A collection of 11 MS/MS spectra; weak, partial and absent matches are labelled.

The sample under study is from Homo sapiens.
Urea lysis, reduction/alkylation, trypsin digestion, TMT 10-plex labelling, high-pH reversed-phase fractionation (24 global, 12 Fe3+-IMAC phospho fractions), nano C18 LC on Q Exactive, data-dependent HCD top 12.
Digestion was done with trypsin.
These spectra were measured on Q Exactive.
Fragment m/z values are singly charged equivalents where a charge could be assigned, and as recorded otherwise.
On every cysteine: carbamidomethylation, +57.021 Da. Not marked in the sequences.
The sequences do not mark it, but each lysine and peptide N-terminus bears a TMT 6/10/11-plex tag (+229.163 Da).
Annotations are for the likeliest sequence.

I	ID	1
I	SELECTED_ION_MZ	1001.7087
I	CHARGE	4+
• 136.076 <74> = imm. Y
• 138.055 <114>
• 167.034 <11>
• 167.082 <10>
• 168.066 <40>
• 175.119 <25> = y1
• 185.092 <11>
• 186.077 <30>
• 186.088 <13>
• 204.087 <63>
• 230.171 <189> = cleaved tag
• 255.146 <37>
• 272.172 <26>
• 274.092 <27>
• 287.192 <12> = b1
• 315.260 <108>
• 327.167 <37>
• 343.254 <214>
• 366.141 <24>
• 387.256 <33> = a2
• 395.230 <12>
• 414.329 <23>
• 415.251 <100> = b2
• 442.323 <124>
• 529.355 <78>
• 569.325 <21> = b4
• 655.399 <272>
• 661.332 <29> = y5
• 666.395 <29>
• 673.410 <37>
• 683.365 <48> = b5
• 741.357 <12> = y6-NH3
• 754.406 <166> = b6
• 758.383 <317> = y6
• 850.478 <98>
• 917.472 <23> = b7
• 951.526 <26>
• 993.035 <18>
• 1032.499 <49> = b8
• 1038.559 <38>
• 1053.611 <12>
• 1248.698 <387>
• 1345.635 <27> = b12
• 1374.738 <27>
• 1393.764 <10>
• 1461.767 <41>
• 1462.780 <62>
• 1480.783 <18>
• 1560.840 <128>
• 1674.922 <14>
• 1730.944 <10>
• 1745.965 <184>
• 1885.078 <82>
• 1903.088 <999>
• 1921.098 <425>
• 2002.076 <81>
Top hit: GQPGNAYDGAGQPSAAYLSMSQGAVANANST(ph)PPPYER
Conf.: low, 45%
Runners-up: GQPGNAYDGAGQPSAAYLSMSQGAVANANS(ph)TPPPYER (very low, 15%); GQPGNAYDGAGQPSAAY(ph)LSMSQGAVANANSTPPPYER (very low, 15%); GQPGNAYDGAGQPS(ph)AAYLSMSQGAVANANSTPPPYER (very low, 5%); something unlisted (very low, 20%)
Too few site-determining ions to place the modification firmly.

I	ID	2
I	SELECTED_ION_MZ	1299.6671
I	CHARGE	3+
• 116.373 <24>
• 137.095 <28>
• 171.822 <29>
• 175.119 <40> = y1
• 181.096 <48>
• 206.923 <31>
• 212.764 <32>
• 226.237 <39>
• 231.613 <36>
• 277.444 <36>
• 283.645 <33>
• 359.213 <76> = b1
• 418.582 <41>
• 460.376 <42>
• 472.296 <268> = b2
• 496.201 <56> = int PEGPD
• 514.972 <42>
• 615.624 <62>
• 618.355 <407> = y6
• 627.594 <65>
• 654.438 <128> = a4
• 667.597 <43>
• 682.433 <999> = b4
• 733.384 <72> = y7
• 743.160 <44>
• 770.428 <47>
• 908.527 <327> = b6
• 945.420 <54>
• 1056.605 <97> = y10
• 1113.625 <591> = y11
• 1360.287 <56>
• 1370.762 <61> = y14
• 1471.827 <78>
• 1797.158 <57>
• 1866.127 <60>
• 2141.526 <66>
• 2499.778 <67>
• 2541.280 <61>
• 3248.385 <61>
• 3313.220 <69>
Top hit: ELPIPEPEGPDASSIM(ox)STESITGSLGPLLDGTATLR
Conf.: fairly high, 90%
PTMs: oxidation on M16; Explained intensity: 70%; Protein's organism: Homo sapiens; Order taken from the database: P3-I4, P5-E6, P7-T22, G23-L25, P27-L29, G31-L35

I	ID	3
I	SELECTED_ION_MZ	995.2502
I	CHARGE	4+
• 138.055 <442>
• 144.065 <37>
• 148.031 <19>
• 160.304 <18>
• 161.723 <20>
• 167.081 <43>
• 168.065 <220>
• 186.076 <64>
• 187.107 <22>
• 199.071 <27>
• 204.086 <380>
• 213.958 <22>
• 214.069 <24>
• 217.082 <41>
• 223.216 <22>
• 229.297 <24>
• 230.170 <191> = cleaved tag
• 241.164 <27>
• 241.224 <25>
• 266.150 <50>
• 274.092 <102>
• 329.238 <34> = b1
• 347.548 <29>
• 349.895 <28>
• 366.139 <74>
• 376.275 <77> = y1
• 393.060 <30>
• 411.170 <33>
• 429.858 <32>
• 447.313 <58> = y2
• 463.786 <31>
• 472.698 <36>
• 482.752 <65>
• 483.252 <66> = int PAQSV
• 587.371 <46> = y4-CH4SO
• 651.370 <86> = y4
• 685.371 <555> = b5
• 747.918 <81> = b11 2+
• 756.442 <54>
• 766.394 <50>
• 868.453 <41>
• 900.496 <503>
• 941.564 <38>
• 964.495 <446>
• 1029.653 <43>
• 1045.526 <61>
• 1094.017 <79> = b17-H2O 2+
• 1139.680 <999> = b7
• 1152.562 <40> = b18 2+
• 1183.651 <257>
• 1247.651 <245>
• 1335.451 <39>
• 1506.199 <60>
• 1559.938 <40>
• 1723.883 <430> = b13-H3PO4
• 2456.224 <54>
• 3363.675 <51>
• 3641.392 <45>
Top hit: VSGPDPKPGSNCS(ph)PAQSVLSEVPSVPTNGM(ox)AK
Conf.: medium, 70%
Runners-up: VSGPDPKPGSNCSPAQS(ph)VLSEVPSVPTNGM(ox)AK (very low, 5%); something unlisted (very low, 25%)
Too few site-determining ions to place the modification firmly.

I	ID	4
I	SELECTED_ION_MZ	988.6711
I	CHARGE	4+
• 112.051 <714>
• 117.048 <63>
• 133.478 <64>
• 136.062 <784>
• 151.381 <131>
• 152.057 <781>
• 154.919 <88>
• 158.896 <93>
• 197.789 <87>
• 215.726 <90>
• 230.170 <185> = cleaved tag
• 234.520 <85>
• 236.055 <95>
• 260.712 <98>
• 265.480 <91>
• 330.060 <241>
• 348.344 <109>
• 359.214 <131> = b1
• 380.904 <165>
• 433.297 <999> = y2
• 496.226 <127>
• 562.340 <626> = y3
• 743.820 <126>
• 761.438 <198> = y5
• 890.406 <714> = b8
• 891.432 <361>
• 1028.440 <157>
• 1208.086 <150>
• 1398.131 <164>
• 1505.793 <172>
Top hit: EGGGDSSASS(ph)PTEEEQEQGEIGACSDEGTAQEGK
Conf.: low, 45%
Runners-up: EGGGDSSAS(ph)SPTEEEQEQGEIGACSDEGTAQEGK (very low, 5%); something unlisted (low, 50%)
Too few site-determining ions to place the modification firmly.

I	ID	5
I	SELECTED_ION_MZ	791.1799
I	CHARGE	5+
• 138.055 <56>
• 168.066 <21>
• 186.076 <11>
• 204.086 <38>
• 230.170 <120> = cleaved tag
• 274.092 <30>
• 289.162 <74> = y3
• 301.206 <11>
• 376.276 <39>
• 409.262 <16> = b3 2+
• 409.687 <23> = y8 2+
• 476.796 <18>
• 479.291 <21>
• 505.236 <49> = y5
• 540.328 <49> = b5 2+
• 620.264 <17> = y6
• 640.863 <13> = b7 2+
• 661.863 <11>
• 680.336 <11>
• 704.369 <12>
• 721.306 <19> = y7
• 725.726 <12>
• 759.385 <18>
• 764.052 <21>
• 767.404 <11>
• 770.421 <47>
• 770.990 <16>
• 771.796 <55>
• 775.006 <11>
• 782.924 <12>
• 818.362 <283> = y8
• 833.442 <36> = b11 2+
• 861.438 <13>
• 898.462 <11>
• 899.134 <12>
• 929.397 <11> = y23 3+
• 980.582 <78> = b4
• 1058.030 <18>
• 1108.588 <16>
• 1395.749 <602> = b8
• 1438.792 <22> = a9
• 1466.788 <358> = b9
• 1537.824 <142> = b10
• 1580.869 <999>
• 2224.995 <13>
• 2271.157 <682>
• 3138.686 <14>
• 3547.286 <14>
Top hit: TKEYVSNDAAQSDDEEKLQS(ph)QPTDTDGGR
Conf.: medium, 65%
Runners-up: TKEYVSNDAAQS(ph)DDEEKLQSQPTDTDGGR (very low, 30%)
Too few site-determining ions to place the modification firmly.
Protein's organism: Homo sapiens

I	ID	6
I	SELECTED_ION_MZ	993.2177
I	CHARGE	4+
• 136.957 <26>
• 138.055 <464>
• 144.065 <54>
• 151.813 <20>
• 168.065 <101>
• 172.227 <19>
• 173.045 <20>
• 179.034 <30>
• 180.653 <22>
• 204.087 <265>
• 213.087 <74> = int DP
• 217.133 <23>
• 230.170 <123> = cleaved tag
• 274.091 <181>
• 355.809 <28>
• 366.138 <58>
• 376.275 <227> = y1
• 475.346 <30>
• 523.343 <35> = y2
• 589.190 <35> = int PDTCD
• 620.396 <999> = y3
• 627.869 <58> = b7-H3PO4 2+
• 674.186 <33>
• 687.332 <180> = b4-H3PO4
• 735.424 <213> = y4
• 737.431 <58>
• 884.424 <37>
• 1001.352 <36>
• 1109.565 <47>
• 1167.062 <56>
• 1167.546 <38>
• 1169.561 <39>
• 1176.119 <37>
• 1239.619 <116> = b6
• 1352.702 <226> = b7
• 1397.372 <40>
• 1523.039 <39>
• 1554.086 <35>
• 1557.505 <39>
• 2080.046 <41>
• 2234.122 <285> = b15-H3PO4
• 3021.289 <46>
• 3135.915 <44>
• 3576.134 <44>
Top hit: MQES(ph)PKLPQQSYNFDPDTCDESVDPFK
Conf.: fairly high, 90%
PTMs: phosphorylation on S4; Explained intensity: 56%; Protein's organism: Homo sapiens; Order taken from the database: M1-K6, P8-V23

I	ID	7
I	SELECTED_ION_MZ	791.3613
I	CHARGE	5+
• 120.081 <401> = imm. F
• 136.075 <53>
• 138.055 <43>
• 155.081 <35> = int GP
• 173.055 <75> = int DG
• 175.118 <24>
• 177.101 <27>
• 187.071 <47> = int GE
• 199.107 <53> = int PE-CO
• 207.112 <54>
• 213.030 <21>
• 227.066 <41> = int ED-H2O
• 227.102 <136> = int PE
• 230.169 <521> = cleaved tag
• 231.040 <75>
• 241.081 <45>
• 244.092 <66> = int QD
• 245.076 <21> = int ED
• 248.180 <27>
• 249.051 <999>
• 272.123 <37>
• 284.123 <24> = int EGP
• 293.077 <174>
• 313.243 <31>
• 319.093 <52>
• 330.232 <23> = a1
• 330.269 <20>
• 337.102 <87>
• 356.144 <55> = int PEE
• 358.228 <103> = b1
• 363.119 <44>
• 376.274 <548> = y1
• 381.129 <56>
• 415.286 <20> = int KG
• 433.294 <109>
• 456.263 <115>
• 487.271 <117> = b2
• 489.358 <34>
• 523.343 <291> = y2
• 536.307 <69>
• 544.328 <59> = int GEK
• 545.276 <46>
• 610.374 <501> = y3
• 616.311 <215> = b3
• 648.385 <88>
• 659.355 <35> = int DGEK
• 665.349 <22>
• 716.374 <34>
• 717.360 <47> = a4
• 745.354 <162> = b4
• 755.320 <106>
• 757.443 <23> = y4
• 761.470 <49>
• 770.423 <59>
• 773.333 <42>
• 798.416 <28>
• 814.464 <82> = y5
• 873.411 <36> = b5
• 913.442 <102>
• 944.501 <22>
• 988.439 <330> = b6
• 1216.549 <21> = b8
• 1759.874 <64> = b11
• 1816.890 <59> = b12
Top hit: QEEEQDLDGEKGPS(ph)SEGPEEEDGEGFSFK
Conf.: low, 55%
Runners-up: QEEEQDLDGEKGPSS(ph)EGPEEEDGEGFSFK (low, 45%)
Too few site-determining ions to place the modification firmly.
Protein's organism: Homo sapiens

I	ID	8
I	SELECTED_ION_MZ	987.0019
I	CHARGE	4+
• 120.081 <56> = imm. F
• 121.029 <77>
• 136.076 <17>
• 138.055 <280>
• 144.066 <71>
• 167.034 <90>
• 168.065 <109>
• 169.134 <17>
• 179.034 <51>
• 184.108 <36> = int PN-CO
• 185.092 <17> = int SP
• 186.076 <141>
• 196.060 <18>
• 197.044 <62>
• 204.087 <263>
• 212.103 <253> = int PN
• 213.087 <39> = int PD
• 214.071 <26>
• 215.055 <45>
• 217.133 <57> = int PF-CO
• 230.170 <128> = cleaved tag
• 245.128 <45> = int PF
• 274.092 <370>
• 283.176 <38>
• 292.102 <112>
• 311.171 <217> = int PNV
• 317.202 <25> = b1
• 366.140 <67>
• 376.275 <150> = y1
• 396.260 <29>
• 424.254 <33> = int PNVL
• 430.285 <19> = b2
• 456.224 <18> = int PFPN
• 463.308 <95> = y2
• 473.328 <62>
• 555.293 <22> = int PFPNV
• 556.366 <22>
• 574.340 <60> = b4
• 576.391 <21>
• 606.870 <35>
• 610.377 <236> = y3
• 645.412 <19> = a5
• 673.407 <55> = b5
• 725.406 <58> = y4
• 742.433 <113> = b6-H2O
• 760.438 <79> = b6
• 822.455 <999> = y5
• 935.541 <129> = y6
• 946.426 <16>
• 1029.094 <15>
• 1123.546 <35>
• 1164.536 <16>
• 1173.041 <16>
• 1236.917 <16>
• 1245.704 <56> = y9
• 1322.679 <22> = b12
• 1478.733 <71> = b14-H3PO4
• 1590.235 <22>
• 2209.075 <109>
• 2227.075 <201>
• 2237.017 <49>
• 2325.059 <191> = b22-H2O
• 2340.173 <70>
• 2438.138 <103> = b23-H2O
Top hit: SLGSVSPSSSGFSS(ph)PHSGSTISIPFPNVLPDFSK
Conf.: low, 50%
Runners-up: SLGSVSPSSSGFS(ph)SPHSGSTISIPFPNVLPDFSK (very low, 15%); SLGSVSPSSSGFSSPHSGS(ph)TISIPFPNVLPDFSK (very low, 5%); SLGSVSPSSSGFSSPHS(ph)GSTISIPFPNVLPDFSK (very low, 5%); something unlisted (very low, 25%)
Too few site-determining ions to place the modification firmly.

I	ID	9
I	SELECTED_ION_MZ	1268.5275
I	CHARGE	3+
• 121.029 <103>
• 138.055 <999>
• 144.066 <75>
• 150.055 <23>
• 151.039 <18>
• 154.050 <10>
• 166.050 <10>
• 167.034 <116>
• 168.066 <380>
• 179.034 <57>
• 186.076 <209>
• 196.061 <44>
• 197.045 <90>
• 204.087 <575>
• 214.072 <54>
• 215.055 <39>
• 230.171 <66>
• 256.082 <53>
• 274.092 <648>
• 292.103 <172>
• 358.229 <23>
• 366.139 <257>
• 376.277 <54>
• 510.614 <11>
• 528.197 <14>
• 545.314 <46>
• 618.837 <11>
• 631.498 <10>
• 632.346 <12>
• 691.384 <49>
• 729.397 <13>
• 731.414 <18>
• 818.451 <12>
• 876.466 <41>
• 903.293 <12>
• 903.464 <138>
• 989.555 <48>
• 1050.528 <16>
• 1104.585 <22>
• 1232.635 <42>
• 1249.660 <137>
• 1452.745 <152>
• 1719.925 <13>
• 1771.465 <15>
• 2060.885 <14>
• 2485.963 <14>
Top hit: not identified

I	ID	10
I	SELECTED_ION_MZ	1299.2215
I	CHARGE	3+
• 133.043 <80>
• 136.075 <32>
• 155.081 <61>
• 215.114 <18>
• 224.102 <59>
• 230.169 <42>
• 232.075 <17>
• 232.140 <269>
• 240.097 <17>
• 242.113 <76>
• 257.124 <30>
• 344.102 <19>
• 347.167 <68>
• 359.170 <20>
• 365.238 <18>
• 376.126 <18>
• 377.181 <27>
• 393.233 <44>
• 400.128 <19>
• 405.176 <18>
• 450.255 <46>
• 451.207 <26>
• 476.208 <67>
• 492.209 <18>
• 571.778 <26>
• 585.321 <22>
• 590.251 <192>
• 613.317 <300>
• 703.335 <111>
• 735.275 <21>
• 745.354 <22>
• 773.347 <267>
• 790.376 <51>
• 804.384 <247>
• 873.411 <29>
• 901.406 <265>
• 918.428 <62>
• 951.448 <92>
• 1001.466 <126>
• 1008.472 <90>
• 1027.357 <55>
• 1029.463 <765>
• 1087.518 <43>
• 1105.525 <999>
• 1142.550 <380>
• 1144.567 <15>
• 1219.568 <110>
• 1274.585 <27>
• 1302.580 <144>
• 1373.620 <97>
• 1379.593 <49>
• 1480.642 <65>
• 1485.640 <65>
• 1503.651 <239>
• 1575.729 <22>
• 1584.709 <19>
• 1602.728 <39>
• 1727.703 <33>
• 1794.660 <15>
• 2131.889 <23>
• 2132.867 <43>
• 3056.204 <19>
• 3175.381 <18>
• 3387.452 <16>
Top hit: not identified

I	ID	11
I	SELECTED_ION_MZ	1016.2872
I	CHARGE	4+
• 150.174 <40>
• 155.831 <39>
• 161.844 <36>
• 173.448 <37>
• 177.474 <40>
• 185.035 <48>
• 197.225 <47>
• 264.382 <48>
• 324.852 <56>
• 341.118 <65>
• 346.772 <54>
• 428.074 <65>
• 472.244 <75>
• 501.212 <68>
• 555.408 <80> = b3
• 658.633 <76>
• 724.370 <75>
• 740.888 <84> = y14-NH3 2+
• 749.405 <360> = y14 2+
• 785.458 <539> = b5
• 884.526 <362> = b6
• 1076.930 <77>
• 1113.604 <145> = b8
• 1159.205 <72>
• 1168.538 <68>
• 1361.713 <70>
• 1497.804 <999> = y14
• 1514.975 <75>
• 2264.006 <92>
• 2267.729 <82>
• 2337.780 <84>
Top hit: VLLDDVNDNSPAFPAPEDTVLLPPNTAPGTPIYTLR
Conf.: low, 60%
Runners-up: something unlisted (low, 40%)